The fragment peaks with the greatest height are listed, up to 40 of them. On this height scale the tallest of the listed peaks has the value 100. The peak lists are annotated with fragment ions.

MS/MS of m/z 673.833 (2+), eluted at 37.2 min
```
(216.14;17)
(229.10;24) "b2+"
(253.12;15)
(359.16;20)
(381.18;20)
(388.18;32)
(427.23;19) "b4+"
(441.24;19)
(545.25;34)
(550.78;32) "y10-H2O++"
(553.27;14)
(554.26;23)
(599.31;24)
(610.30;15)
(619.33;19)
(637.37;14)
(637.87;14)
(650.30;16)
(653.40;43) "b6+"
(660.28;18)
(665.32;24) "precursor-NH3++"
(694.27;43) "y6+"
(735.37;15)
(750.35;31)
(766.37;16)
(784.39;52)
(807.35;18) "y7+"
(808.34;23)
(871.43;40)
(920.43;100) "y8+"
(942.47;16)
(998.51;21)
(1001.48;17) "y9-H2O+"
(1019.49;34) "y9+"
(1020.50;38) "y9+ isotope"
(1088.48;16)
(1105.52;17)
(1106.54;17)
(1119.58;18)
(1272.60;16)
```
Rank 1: NNVVLISDDSDR
Confidence: 0.90
Molecular formula: C54H91N17O23
Calculated monoisotopic mass: 1345.6474 Da
Share of listed intensity explained: 39%
Order taken from the database: S7-R12

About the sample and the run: The sample comes from Flavobacterium johnsoniae. Sample details: medium: CYE medium. Peptides were generated by digestion with trypsin. Spectrometer: timsTOF Pro.